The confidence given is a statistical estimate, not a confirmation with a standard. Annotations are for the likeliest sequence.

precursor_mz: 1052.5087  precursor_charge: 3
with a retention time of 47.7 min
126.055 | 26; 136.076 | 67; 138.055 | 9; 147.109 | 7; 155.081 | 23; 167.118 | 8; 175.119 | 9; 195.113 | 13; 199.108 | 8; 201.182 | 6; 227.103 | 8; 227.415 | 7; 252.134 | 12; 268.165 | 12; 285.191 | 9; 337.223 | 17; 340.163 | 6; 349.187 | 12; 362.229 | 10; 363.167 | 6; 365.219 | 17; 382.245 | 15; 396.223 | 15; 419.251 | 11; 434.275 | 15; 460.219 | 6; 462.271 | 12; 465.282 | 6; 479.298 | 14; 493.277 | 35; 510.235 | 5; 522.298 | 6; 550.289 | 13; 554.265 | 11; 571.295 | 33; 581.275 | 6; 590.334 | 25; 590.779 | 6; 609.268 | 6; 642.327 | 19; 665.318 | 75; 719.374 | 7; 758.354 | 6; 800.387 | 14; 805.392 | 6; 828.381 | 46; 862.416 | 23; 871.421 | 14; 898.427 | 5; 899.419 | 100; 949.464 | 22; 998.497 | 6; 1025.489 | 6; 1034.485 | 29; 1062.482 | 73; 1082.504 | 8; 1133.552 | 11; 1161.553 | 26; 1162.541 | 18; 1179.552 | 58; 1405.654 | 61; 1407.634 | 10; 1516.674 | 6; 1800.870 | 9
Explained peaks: 136.076 = imm(Y), 155.081 = internal-PG, 167.118 = internal-PP-CO, 175.119 = y1, 195.113 = internal-PP, 199.108 = internal-PE-CO, 227.103 = internal-PE, 252.134 = internal-PPG, 268.165 = internal-PGL, 340.163 = internal-PNQ, 349.187 = internal-PPPG, 362.229 = b1, 365.219 = internal-PPGL, 396.223 = internal-PGLQ, 419.251 = b2, 462.271 = internal-PPPGL, 493.277 = internal-PPGLQ, 522.298 = a3, 550.289 = b3, 554.265 = y5-NH3, 571.295 = y5, 609.268 = internal-PGYGYA, 642.327 = y6, 665.318 = b4, 758.354 = y14-H2O(2+), 800.387 = a5, 805.392 = y7, 828.381 = b5, 862.416 = y8, 871.421 = a6, 899.419 = b6, 949.464 = y18(2+), 1025.489 = y9, 1034.485 = a7, 1062.482 = b7, 1082.504 = y10, 1133.552 = a8, 1161.553 = b8, 1162.541 = y11-NH3, 1179.552 = y11, 1405.654 = y13, 1516.674 = y14-NH3, 1800.870 = y17
Peptide call: (itraq8)-GGMDYAYVPPPGLQPEPGYGYAPNQGR
How sure: 0.99
Chemical formula: C136[13C]7H207N36[15N]O42S | Monoisotopic mass: 3154.5125 Da | Error: -2.6 ppm | Share of listed intensity explained: 82% | Observed mass: 3154.504 Da | Order taken from the database: P11-Q14, P15-E16, P23-G26

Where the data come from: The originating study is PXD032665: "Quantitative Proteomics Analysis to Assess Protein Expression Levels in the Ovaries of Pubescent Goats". Sample from Capra hircus. Sample details: strain: Anhui white goat; material: ovary; itraq mix: prepubertal and pubertal ovaries. The protease used was trypsin. MS/MS acquired on Q Exactive HF.